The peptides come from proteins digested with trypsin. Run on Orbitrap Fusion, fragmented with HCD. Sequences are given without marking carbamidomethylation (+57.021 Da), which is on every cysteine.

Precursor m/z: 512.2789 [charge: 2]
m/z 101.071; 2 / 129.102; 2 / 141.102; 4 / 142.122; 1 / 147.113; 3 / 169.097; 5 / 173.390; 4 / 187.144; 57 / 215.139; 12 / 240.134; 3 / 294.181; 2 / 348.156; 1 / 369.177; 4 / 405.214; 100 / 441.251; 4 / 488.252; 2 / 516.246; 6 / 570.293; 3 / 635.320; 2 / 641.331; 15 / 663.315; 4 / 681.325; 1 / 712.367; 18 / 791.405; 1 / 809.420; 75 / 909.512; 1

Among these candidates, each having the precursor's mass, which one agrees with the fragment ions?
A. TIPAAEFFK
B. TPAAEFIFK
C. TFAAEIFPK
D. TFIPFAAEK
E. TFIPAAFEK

A, TIPAAEFFK.

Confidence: very high, 99%
What each peak is:
ion	m/z
y1-H2O	129.102
PA-CO internal	141.102
y1	147.113
PA internal	169.097
a2	187.144
b2	215.139
PAA internal	240.134
y2	294.181
AEF internal	348.156
PAAE internal	369.177
y7++	405.214
y3	441.251
PAAEF internal	516.246
y4	570.293
y5	641.331
PAAEFF internal	663.315
y6	712.367
y7-H2O	791.405
y7	809.420